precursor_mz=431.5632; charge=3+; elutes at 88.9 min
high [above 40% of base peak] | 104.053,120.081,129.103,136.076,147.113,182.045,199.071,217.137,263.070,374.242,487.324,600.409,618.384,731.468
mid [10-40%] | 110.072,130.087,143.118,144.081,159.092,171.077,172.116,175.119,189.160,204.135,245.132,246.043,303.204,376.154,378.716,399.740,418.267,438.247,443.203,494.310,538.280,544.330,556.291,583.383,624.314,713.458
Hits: {"H[+57.0215]FTILDAPGHK": "low", "[+57.0215]-HFTILDAPGHK": "very low"}
The peaks do not settle the modification site.
Measured neutral mass: 1291.668 Da
Peak labels under the best match: immonium H at 110.072, immonium F at 120.081, y1-18 at 129.103, y1-17 at 130.087, y1 at 147.113, y4 at 438.247, b3 at 443.203, b4-18 at 538.280, b4 at 556.291, y6 at 624.314

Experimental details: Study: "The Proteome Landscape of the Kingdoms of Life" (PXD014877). Conditions of this sample: organism: Gallus gallus; fraction: high-pH fraction 7. The proteins underwent trypsin digestion. Acquisition: HCD on Q Exactive.